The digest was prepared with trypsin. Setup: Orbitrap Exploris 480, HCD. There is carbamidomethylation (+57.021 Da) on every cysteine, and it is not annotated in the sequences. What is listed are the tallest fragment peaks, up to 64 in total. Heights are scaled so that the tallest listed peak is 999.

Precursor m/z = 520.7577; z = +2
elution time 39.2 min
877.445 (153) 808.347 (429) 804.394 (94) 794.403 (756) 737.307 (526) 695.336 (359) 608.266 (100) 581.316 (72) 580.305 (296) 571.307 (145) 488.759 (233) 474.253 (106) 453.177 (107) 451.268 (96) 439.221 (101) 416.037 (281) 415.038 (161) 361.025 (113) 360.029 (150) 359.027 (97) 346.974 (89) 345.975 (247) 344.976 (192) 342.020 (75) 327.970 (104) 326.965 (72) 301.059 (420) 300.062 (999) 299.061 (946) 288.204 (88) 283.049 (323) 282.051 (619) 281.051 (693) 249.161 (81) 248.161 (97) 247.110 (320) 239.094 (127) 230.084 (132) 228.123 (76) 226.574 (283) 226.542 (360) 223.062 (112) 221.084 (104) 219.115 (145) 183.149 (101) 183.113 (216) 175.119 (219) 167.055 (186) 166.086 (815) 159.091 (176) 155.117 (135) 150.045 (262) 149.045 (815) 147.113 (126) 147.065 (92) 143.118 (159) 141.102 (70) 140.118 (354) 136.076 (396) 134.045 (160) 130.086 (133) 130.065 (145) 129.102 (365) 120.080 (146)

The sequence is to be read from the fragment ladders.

Precursor m/z 520.7577 at 2+ works out to 1039.501 Da neutral mass.

Take water plus a proton (19.018) as the start and read the y series from the C-terminus:
y1 175.119: +156.101 = R
y2 288.204: +113.085 = L/I
y3 451.268: +163.064 = Y
y4 580.305: +129.037 = E
y5 695.336: +115.031 = D
y6 794.403: +99.067 = V
MH+ minus the last y ion: 246.11 = perhaps M(+15.99) + V (order unknown)

Partial sequence: {246.11}VDEYLR. Any L could be I.

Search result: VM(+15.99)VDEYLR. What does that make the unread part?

VM(+15.99) weighs 246.104, for the gap of 246.11.
Total: 1039.501 Da calculated, 1039.501 Da from the precursor.

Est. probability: 0.99
Interpreted peaks: 175.12 = y1+ | 288.20 = y2+ | 451.27 = y3+ | 580.31 = y4+ | 695.34 = y5+ | 794.40 = y6+ | 247.11 = b2+ | 877.45 = y7-CH4SO+ | 183.11 = b2-CH4SO+ | 219.12 = a2+ | 488.76 = prec-CH4SO++ | 136.08 = Imm-Y